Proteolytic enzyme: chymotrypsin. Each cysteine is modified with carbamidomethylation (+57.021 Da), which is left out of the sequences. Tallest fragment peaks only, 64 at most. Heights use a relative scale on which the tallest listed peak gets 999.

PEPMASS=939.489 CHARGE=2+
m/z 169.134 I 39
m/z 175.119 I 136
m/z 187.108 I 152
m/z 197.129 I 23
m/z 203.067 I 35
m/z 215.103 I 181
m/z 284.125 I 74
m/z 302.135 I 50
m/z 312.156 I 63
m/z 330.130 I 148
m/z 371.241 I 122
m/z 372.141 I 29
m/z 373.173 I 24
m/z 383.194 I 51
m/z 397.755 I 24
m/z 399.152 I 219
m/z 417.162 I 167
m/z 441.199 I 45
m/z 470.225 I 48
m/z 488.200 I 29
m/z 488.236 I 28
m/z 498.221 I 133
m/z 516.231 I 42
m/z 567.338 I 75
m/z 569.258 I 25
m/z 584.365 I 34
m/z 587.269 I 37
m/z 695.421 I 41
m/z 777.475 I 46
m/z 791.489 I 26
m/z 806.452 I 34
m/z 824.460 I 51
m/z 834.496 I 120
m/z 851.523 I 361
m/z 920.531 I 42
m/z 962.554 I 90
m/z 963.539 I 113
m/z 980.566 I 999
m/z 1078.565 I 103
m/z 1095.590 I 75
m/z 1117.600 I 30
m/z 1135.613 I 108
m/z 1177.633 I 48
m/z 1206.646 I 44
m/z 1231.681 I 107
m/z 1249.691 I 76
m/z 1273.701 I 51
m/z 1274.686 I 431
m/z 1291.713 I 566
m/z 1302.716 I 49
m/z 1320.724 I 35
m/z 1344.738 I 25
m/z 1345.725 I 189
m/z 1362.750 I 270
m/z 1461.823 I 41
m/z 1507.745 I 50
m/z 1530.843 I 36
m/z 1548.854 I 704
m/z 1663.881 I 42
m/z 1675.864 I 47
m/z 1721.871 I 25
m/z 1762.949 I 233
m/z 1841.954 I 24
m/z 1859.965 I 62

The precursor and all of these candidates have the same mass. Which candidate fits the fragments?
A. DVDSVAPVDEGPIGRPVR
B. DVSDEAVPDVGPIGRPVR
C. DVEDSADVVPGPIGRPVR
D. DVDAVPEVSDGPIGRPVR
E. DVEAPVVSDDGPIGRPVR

The answer is A, DVDSVAPVDEGPIGRPVR.

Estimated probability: 0.99
Fragment assignments: y9 980.566; y15 1548.854; y12 1291.713; y12-NH3 1274.686; y8 851.523; y13 1362.750; y17 1762.949; b4-H2O 399.152; y13-NH3 1345.725; b2 215.103; b4 417.162; a2 187.108; b3 330.130; y1 175.119; b5-H2O 498.221; y3 371.241; y8-NH3 834.496; y9-NH3 963.539; y10-NH3 1078.565; y9-H2O 962.554; y10 1095.590; y5-NH3 567.338; internal EGP 284.125; internal PVD 312.156; internal APVD 383.194; y12-H2O 1273.701; a3 302.135; b15 1507.745; y11-NH3 1177.633; y7-NH3 777.475; internal PVDE 441.199; y16 1663.881; b5 516.231; y14 1461.823; internal PV-CO 169.134; b6 587.269; y15-H2O 1530.843; internal DS 203.067; y5 584.365; a5 488.236; b6-H2O 569.258; y13-H2O 1344.738; internal DSVA 373.173; internal PV 197.129